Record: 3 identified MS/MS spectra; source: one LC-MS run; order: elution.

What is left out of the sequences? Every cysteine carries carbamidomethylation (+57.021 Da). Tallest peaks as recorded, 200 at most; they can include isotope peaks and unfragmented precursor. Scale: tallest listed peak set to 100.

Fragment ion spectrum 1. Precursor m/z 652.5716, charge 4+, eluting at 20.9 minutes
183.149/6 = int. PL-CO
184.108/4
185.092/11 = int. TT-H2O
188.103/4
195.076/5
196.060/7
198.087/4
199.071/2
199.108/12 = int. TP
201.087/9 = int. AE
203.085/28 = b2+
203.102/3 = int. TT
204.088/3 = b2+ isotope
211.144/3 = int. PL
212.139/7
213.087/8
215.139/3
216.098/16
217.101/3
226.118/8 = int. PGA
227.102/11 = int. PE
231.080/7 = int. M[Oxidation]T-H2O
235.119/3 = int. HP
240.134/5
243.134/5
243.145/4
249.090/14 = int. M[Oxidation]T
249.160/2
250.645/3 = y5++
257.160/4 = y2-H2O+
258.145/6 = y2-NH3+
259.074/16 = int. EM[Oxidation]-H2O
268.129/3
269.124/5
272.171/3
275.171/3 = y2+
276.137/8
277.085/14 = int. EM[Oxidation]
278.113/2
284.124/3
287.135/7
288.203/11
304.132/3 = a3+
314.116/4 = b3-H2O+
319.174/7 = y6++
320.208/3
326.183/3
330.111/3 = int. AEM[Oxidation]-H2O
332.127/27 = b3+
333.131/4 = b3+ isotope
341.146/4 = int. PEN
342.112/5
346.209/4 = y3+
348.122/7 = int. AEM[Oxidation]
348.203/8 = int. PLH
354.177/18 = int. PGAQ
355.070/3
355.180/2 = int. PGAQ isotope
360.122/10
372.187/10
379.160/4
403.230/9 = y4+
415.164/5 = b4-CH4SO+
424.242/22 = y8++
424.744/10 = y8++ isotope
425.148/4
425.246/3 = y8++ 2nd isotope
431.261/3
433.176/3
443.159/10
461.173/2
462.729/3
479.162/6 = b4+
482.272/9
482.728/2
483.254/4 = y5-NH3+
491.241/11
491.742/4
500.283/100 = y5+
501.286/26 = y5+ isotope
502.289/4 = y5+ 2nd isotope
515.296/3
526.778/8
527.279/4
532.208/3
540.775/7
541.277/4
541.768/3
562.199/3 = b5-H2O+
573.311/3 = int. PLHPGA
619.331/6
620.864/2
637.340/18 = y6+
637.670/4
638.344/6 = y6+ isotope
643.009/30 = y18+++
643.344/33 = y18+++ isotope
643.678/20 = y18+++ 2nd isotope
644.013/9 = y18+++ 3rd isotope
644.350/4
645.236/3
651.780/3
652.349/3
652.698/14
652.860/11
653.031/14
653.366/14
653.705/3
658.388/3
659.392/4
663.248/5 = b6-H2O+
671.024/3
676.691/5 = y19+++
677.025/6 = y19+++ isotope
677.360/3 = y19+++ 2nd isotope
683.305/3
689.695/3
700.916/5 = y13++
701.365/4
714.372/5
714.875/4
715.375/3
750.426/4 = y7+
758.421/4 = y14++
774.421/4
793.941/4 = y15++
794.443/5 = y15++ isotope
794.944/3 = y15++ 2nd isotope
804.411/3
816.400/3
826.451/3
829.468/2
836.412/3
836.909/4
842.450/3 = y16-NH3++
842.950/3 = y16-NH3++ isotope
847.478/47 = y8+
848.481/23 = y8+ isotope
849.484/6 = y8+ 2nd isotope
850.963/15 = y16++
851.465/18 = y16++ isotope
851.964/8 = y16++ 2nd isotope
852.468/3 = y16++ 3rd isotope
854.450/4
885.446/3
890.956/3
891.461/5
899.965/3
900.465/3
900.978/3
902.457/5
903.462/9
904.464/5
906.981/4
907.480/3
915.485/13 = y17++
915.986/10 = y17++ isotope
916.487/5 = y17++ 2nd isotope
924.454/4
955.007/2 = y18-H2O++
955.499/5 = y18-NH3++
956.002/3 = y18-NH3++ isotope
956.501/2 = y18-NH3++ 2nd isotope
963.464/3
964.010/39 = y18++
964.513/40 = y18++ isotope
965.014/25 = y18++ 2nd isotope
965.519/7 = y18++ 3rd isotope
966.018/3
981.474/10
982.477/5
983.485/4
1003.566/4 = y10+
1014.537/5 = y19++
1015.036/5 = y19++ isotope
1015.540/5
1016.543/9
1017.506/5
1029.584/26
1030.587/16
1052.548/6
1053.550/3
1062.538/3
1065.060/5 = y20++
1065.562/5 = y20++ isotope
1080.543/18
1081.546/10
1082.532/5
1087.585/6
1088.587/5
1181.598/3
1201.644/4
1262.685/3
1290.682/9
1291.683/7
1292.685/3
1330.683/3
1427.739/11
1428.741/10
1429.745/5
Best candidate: MAEM[Oxidation]TTPENADRLQGVPLHPGAQK
Conf.: very likely, 95%
Apparently also in the isolation window: NTAIEDGGIGQVK, charge 2, m/z 651.34; its peaks: b2+ 216.098, b3+ 287.135, y4+ 431.261, y7+ 658.388, y9+ 902.457, y10+ 1015.540

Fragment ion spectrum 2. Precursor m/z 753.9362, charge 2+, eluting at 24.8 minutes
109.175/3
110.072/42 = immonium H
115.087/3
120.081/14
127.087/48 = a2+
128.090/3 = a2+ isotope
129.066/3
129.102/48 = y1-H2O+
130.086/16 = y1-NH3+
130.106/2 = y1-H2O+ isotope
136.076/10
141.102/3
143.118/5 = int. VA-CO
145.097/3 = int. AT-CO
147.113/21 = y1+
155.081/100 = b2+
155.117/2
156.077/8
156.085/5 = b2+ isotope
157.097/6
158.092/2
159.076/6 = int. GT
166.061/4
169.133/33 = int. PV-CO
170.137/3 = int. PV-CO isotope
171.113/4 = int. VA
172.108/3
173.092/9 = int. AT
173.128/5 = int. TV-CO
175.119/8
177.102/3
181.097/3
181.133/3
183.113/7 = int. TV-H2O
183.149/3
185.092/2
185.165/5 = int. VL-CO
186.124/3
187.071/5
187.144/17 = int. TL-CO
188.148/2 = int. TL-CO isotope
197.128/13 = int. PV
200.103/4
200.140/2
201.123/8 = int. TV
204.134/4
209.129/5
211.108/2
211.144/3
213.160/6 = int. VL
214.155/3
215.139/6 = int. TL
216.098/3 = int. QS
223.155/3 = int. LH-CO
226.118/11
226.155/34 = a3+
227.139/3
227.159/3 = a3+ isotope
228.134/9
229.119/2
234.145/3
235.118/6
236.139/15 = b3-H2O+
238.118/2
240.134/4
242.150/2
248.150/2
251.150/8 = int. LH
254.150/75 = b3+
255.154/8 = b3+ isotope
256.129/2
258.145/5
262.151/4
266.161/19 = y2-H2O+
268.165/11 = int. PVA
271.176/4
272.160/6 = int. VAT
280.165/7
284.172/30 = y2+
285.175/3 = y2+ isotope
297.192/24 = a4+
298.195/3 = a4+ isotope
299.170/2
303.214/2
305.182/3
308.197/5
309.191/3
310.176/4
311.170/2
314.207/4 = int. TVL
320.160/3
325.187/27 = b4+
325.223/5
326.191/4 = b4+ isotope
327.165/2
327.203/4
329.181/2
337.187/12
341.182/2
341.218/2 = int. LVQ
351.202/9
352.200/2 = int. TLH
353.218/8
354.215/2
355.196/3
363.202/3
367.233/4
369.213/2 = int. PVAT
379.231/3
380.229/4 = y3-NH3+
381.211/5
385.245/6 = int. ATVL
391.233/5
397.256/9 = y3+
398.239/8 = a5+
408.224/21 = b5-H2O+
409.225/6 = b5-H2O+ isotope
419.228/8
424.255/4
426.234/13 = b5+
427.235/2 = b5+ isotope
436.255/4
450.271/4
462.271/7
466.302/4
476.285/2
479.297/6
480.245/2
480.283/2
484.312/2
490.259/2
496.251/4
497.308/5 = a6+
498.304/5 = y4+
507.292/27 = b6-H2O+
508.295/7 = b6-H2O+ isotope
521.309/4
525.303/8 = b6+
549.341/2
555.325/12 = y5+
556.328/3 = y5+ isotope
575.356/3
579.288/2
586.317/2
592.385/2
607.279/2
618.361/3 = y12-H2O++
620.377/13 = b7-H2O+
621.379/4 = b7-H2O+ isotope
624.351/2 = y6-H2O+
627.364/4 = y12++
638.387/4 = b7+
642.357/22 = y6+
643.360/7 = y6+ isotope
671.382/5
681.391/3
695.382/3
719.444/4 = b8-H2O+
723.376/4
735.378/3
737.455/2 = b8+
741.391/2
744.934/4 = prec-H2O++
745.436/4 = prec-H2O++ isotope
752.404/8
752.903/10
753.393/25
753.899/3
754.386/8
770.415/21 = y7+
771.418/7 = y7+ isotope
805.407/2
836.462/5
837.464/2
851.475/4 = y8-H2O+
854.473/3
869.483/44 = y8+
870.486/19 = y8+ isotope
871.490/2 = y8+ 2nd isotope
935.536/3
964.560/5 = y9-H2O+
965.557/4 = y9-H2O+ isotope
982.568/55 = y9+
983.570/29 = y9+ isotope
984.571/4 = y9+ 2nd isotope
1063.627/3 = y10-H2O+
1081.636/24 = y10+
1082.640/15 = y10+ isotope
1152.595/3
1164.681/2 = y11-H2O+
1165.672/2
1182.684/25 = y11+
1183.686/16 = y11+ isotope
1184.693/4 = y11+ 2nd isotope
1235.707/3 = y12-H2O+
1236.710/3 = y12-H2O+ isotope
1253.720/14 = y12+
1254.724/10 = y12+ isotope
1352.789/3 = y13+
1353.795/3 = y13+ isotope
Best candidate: GPVATVLVQSGTLHK
Conf.: near certain, 99%
Apparently also in the isolation window: VGAAMATVSDLNQTK, charge 2, m/z 753.38; its peaks: b2+ 157.097, b3+ 228.134, b4+ 299.170, y4+ 490.259, y7+ 805.407

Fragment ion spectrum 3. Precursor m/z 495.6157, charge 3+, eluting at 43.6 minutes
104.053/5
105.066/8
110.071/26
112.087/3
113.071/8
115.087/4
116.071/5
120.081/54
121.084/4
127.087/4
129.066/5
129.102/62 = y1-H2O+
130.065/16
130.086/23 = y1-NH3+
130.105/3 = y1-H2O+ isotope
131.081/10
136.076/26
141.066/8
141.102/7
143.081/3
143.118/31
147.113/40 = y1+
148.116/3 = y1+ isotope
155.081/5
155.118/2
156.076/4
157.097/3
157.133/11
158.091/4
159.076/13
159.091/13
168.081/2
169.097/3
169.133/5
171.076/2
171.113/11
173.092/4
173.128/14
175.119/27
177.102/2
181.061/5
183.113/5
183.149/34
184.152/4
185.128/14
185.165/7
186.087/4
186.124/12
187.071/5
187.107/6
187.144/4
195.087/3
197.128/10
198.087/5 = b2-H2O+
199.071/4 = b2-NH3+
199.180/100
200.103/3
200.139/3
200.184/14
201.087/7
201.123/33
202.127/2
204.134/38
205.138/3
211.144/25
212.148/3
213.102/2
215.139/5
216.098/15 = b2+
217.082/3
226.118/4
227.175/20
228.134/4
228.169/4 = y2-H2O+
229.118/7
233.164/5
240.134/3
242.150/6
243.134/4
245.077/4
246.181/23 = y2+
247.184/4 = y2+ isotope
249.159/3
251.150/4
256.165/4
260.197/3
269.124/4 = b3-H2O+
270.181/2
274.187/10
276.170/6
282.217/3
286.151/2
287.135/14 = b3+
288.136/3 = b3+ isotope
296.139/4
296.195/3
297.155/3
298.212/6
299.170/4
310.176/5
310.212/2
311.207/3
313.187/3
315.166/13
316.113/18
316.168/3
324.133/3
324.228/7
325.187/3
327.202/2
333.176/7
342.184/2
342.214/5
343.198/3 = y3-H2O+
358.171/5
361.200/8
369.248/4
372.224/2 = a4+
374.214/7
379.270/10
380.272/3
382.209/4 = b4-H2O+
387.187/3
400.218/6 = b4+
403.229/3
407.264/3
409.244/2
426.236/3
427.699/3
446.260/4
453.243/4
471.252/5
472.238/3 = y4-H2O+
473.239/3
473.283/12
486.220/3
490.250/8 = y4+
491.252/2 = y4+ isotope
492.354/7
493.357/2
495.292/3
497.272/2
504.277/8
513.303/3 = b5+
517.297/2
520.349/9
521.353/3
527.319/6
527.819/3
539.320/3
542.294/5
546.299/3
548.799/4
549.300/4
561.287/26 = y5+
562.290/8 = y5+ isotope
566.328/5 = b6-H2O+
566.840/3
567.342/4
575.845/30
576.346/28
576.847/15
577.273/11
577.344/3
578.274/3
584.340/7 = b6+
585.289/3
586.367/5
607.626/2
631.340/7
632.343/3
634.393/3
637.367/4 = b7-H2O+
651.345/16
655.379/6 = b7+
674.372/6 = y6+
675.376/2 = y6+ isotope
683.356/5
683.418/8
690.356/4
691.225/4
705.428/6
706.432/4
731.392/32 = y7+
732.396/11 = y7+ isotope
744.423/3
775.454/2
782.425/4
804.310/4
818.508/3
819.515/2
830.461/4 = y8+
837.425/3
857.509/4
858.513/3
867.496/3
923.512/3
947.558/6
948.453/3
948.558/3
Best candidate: SQAILAAVGIAEDVK
Conf.: near certain, 99%

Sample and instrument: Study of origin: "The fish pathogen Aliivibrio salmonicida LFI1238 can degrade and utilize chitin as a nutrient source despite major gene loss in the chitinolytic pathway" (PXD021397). Sample species: Aliivibrio salmonicida LFI1238. Sample conditions: strain: LFI1238; medium: minimal medium with 1% beta-chitin as sole carbon source; time: mid-exponential phase. The proteins had been digested by trypsin. Data were collected with HCD fragmentation on Q Exactive.